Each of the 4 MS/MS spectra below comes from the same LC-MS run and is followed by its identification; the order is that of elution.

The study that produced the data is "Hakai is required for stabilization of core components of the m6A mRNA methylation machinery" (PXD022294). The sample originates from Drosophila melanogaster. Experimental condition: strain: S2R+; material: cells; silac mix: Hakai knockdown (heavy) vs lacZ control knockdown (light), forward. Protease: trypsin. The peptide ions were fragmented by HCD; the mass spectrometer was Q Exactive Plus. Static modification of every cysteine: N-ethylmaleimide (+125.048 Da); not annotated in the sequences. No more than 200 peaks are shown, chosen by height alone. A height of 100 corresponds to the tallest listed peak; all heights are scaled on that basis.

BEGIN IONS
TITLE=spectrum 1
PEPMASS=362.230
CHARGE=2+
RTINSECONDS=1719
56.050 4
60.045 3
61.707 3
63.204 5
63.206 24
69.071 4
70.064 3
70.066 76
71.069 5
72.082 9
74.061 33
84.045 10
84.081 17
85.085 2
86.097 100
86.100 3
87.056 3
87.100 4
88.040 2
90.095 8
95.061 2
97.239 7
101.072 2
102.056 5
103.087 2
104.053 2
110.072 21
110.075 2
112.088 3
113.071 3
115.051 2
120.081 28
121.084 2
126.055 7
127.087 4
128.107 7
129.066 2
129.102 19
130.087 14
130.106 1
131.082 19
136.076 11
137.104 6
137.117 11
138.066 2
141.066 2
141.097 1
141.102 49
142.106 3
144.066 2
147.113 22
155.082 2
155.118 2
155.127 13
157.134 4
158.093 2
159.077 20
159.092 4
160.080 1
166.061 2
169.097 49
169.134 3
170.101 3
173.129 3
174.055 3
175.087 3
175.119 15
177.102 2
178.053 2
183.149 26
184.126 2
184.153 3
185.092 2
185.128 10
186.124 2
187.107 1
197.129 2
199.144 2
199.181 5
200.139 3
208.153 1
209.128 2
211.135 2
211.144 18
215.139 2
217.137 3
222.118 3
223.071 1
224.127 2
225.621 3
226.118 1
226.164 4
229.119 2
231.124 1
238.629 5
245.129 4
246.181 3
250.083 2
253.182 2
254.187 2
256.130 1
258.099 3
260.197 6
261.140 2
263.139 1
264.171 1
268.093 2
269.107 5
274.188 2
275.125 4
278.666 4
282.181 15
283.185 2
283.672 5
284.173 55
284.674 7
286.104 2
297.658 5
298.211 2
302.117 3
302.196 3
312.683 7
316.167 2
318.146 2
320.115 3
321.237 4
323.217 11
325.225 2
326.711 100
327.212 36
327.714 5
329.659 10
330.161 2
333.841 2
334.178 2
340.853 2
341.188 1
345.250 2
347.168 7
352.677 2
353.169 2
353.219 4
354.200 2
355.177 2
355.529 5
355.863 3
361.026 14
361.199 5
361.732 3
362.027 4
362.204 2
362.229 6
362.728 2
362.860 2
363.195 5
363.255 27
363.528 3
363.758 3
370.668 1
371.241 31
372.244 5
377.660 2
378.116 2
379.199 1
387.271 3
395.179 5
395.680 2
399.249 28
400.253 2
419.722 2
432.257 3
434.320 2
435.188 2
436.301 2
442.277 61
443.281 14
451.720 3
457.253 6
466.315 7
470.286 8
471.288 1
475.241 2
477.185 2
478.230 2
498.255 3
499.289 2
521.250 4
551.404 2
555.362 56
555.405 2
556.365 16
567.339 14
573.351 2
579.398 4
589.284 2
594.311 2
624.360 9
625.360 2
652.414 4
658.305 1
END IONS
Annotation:
| m/z | ion |
|---|---|
| 70.066 | Imm-P |
| 71.069 | Imm-P isotope |
| 72.082 | Imm-V |
| 86.097 | Imm-L/I |
| 87.100 | Imm-L/I isotope |
| 112.088 | Imm-R-17 |
| 141.102 | a2 |
| 142.106 | a2 isotope |
| 157.134 | internal IA-28 |
| 158.093 | y1-17 |
| 169.097 | b2 |
| 169.134 | internal PV-28 |
| 170.101 | b2 isotope |
| 175.119 | y1 |
| 183.149 | internal PI-28 |
| 184.153 | internal PI-28 isotope |
| 185.128 | internal IA |
| 197.129 | internal PV |
| 211.144 | internal PI |
| 264.171 | b3-18 |
| 274.188 | y2 |
| 282.181 | b3 |
| 283.185 | b3 isotope |
| 325.225 | a4 |
| 326.711 | y6^2+ |
| 327.212 | y6^2+ isotope |
| 327.714 | y6^2+ 2nd isotope |
| 353.219 | b4 |
| 362.229 | precursor^2+ |
| 362.728 | precursor^2+ isotope |
| 371.241 | y3 |
| 372.244 | y3 isotope |
| 432.257 | b5-18 |
| 442.277 | y4 |
| 443.281 | y4 isotope |
| 555.362 | y5 |
| 556.365 | y5 isotope |
| 652.414 | y6 |
Peptide candidates:
1) APIAPVR, probability 90%
PTMs: none; Molecular formula: C33H58N10O8; Residues the ladder does not order: none

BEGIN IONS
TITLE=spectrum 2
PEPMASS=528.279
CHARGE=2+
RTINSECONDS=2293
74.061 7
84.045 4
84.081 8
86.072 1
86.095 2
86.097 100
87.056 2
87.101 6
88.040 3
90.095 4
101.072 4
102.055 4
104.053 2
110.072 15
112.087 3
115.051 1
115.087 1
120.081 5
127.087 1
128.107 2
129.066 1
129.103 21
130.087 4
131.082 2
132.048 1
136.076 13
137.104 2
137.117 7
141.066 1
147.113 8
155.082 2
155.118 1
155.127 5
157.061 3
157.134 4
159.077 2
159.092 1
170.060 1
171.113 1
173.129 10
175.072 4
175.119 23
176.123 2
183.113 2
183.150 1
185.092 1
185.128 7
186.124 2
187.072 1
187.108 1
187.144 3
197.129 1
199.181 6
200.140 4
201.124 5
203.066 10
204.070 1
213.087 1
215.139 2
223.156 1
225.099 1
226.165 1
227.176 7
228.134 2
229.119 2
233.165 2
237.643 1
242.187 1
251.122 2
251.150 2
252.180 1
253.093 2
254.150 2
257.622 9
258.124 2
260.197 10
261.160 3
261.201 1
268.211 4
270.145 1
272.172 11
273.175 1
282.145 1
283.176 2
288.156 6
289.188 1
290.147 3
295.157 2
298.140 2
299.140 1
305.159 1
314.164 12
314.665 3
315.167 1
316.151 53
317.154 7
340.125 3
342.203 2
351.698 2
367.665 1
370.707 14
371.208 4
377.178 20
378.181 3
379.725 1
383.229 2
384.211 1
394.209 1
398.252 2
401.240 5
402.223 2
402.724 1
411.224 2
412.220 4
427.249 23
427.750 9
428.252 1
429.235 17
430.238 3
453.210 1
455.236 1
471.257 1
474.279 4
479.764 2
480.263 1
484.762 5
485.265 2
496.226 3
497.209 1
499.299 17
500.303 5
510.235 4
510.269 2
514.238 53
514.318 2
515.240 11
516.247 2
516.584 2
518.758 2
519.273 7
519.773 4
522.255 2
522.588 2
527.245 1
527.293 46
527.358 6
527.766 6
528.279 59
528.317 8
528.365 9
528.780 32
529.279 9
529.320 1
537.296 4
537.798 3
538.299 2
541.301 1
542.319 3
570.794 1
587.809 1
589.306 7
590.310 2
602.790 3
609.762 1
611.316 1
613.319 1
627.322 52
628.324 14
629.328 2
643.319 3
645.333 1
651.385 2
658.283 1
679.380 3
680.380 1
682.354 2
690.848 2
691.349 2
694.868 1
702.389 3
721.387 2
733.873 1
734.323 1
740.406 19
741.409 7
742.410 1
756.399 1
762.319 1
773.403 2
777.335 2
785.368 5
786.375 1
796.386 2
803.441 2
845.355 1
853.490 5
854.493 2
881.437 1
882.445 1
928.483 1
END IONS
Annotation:
| m/z | ion |
|---|---|
| 86.097 | Imm-L/I |
| 87.101 | Imm-L/I isotope |
| 88.040 | Imm-D |
| 110.072 | Imm-H |
| 112.087 | Imm-R-17 |
| 175.072 | a2 |
| 175.119 | y1 |
| 176.123 | y1 isotope |
| 199.181 | internal LL-28 |
| 201.124 | internal DL-28 |
| 203.066 | b2 |
| 204.070 | b2 isotope |
| 223.156 | internal LH-28 |
| 225.099 | internal HS |
| 227.176 | internal LL |
| 229.119 | internal DL |
| 251.150 | internal LH |
| 257.622 | y4^2+ |
| 258.124 | y4^2+ isotope |
| 288.156 | a3 |
| 290.147 | y2 |
| 298.140 | b3-18 |
| 305.159 | y5-18^2+ |
| 314.164 | y5^2+ |
| 314.665 | y5^2+ isotope |
| 315.167 | y5^2+ 2nd isotope |
| 316.151 | b3 |
| 317.154 | b3 isotope |
| 340.125 | internal HSD |
| 342.203 | internal DLL |
| 370.707 | y6^2+ |
| 371.208 | y6^2+ isotope |
| 377.178 | y3 |
| 378.181 | y3 isotope |
| 401.240 | a4 |
| 411.224 | b4-18 |
| 427.249 | y7^2+ |
| 427.750 | y7^2+ isotope |
| 428.252 | y7^2+ 2nd isotope |
| 429.235 | b4 |
| 430.238 | b4 isotope |
| 453.210 | internal LHSD |
| 484.762 | y8^2+ |
| 485.265 | y8^2+ isotope |
| 496.226 | y4-18 |
| 497.209 | y4-17 |
| 514.238 | y4 |
| 515.240 | y4 isotope |
| 516.247 | y4 2nd isotope |
| 519.273 | precursor-18^2+ |
| 519.773 | precursor-18^2+ isotope |
| 528.279 | precursor^2+ |
| 528.780 | precursor^2+ isotope |
| 529.279 | precursor^2+ 2nd isotope |
| 542.319 | b5 |
| 627.322 | y5 |
| 628.324 | y5 isotope |
| 629.328 | y5 2nd isotope |
| 651.385 | a6 |
| 679.380 | b6 |
| 680.380 | b6 isotope |
| 740.406 | y6 |
| 741.409 | y6 isotope |
| 742.410 | y6 2nd isotope |
| 853.490 | y7 |
| 854.493 | y7 isotope |
| 881.437 | b8 |
| 882.445 | b8 isotope |
Peptide candidates:
1) SDLLLHSDR, probability 99%
PTMs: none; Molecular formula: C44H74N14O16; Source protein: RE73310p (CG30493;CG30496;l(2)08492, Q7JRC9); Residues the ladder does not order: none

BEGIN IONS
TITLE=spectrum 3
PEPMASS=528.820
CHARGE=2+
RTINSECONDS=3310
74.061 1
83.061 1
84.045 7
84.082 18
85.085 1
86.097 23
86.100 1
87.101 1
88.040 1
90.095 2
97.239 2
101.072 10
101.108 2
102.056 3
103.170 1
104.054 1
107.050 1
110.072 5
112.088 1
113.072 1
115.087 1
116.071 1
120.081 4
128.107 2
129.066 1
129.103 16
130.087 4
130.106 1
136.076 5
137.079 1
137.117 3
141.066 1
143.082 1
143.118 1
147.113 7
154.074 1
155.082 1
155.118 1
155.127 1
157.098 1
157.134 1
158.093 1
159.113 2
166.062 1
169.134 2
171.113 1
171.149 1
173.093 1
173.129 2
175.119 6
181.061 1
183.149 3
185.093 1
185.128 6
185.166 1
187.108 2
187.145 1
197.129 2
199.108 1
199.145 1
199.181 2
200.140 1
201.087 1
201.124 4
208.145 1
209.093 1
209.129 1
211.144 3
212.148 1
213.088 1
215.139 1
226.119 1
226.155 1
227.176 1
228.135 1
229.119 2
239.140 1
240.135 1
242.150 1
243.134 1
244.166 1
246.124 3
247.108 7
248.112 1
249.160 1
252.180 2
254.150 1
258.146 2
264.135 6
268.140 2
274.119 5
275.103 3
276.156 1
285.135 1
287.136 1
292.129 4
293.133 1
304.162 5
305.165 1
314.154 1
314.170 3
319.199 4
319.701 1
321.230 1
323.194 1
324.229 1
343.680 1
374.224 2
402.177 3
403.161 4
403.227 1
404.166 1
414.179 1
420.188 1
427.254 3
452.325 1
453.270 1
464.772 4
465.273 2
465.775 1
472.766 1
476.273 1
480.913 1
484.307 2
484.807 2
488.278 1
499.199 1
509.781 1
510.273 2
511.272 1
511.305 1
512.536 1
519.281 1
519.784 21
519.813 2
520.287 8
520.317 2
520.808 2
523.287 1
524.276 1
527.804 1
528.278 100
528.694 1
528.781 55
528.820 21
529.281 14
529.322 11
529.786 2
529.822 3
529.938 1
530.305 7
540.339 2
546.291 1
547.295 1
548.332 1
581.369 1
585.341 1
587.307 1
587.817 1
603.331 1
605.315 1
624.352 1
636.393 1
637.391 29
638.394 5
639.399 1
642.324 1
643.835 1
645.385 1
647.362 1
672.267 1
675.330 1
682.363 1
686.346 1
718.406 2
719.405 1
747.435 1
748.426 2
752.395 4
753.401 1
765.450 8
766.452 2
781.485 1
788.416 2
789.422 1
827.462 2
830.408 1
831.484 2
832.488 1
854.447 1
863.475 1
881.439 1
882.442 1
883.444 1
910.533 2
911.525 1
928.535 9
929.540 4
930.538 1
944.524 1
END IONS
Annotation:
| m/z | ion |
|---|---|
| 84.045 | Imm-E-18 |
| 84.082 | Imm-K-17 |
| 85.085 | Imm-K-17 isotope |
| 86.097 | Imm-L/I |
| 87.101 | Imm-L/I isotope |
| 101.108 | a1 |
| 102.056 | Imm-E |
| 129.103 | y1-18 |
| 130.087 | y1-17 |
| 130.106 | y1-18 isotope |
| 147.113 | y1 |
| 208.145 | b2-18 |
| 209.129 | b2-17 |
| 226.155 | b2 |
| 258.146 | y2-18 |
| 276.156 | y2 |
| 321.230 | b3-18 |
| 452.325 | b4 |
| 464.772 | y8^2+ |
| 465.273 | y8^2+ isotope |
| 465.775 | y8^2+ 2nd isotope |
| 476.273 | y4 |
| 519.813 | precursor-18^2+ |
| 520.317 | precursor-18^2+ isotope |
| 528.820 | precursor^2+ |
| 529.322 | precursor^2+ isotope |
| 529.822 | precursor^2+ 2nd isotope |
| 581.369 | b5 |
| 587.307 | y5-18 |
| 605.315 | y5 |
| 718.406 | y6 |
| 719.405 | y6 isotope |
| 781.485 | b7 |
| 831.484 | y7 |
| 832.488 | y7 isotope |
| 910.533 | b8 |
| 928.535 | y8 |
| 929.540 | y8 isotope |
| 930.538 | y8 2nd isotope |
Peptide candidates:
1) KPLLESLEK, probability 99%
PTMs: none; Molecular formula: C48H85N11O15; Source protein: Coiled-coil domain-containing protein 22 homolog (CG9951, Q9VVB4); Residues the ladder does not order: S6-L7

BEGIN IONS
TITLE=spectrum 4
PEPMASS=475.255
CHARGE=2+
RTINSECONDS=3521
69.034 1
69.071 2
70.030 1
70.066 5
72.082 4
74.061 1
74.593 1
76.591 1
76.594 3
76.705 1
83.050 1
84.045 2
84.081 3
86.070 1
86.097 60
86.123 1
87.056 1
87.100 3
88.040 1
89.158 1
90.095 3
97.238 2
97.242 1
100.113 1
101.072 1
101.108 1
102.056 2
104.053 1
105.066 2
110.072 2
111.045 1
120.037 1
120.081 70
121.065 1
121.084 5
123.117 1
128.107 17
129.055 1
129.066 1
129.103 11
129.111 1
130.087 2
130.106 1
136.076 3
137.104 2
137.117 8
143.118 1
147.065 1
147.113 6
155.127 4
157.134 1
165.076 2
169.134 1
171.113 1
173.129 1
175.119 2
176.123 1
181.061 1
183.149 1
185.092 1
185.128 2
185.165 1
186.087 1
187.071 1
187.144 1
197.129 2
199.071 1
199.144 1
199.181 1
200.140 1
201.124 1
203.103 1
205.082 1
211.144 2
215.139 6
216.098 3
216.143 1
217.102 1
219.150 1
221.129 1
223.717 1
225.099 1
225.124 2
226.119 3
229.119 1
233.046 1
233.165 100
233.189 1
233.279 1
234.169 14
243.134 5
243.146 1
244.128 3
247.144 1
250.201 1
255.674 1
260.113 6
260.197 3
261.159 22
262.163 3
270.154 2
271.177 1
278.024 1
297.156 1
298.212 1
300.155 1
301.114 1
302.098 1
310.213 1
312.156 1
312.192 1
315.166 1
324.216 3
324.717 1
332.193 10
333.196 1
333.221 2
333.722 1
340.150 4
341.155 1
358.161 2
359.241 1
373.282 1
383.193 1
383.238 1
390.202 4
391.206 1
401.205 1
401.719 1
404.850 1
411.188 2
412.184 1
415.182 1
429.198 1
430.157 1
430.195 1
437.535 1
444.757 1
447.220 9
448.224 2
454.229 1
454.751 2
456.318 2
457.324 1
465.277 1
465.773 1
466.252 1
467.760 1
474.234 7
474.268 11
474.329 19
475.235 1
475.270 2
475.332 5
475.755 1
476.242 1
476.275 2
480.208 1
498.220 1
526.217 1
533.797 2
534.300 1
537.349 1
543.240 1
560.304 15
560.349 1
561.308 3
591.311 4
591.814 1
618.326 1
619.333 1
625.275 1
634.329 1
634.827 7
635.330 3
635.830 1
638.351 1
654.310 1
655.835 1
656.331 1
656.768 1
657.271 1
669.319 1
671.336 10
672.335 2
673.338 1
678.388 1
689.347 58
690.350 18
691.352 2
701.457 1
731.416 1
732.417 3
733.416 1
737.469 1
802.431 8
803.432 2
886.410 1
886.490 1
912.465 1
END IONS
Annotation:
| m/z | ion |
|---|---|
| 84.045 | Imm-E-18 |
| 84.081 | Imm-K-17 |
| 86.097 | Imm-L/I |
| 87.056 | Imm-N |
| 87.100 | Imm-L/I isotope |
| 88.040 | Imm-D |
| 101.108 | Imm-K |
| 102.056 | Imm-E |
| 120.081 | Imm-F |
| 121.084 | Imm-F isotope |
| 129.103 | y1-18 |
| 130.087 | y1-17 |
| 130.106 | y1-18 isotope |
| 147.113 | y1 |
| 186.087 | internal AN |
| 187.071 | internal DA |
| 201.124 | internal LD-28 |
| 215.139 | internal IE-28 |
| 216.143 | internal IE-28 isotope |
| 225.124 | internal IE-18 |
| 229.119 | internal LD |
| 233.165 | a2 |
| 234.169 | a2 isotope |
| 243.134 | internal IE |
| 243.146 | y2-18 |
| 244.128 | y2-17 |
| 261.159 | b2 |
| 262.163 | b2 isotope |
| 300.155 | internal LDA |
| 301.114 | internal DAN |
| 315.166 | y3-17 |
| 332.193 | y3 |
| 333.196 | y3 isotope |
| 340.150 | internal ELD-18 |
| 341.155 | internal ELD-18 isotope |
| 358.161 | internal ELD |
| 390.202 | b3 |
| 391.206 | b3 isotope |
| 401.719 | y7^2+ |
| 429.198 | internal ELDA |
| 430.195 | y4-17 |
| 447.220 | y4 |
| 448.224 | y4 isotope |
| 466.252 | precursor-18^2+ |
| 560.304 | y5 |
| 561.308 | y5 isotope |
| 671.336 | b6-18 |
| 672.335 | b6-18 isotope |
| 673.338 | b6-18 2nd isotope |
| 689.347 | b6 |
| 690.350 | b6 isotope |
| 691.352 | b6 2nd isotope |
| 802.431 | y7 |
| 803.432 | y7 isotope |
Peptide candidates:
1) FIELDANK, probability 99%
PTMs: none; Molecular formula: C43H68N10O14; Source protein: Fimbrin (Fim, O61604); Residues the ladder does not order: none